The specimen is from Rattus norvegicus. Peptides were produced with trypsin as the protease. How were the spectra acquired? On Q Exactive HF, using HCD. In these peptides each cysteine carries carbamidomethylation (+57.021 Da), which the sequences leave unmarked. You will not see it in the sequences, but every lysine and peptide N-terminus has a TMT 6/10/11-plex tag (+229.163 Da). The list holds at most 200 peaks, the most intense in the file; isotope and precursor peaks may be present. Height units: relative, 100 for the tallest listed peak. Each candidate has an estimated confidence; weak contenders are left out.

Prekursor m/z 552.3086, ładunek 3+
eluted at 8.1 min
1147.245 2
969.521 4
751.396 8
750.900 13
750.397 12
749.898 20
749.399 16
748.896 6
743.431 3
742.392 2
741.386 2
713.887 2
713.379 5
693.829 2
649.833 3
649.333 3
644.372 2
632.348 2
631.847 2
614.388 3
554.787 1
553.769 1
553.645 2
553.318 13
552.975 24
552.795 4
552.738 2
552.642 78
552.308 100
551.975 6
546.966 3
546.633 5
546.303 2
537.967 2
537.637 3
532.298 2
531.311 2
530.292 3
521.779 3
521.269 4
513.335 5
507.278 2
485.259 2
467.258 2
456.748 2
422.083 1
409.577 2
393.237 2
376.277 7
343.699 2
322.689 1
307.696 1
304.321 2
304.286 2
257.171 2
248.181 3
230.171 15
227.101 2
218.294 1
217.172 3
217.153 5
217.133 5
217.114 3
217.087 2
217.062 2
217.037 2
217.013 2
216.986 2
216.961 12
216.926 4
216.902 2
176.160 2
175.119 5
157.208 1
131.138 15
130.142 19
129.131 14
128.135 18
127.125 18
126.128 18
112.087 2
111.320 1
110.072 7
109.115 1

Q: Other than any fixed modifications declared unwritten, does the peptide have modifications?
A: No, none.

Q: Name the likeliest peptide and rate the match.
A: YHRPEETHK (confidence 0.99)

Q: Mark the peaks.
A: 552.308: parent³⁺, 552.642: parent³⁺ M+1, 552.975: parent³⁺ M+2, 130.142: reporter ion, 128.135: reporter ion, 126.128: reporter ion, 127.125: reporter ion, 131.138: reporter ion, 230.171: cleaved tag, 129.131: reporter ion, 110.072: immonium H, 376.277: y1, 546.633: parent-NH3³⁺, 513.335: y2, 969.521: y6, 521.269: b6²⁺, 614.388: y3, 743.431: y4, 546.966: parent-NH3³⁺ M+1, 530.292: b2, 257.171: y2²⁺, 631.847: y8²⁺, 393.237: b1, 546.303: parent-H2O³⁺, 343.699: b3²⁺, 485.259: y6²⁺, 456.748: b5²⁺, 112.087: immonium R-NH3, 632.348: y8²⁺ M+1, 307.696: y3²⁺

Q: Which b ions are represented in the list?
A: b1, b2, b3, b5 and b6.

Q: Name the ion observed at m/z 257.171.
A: The signal at m/z 257.171 is annotated y2²⁺: the last 2 residues (HK), charge 2+.

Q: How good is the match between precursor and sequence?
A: Since the calculated m/z is 552.3070, the error works out to +2.8 ppm.

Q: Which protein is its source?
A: Cell division cycle and apoptosis regulator protein 1 (Ccar1, D4A2P1), residues 547 to 555; it is shared, with other genes numbering 1.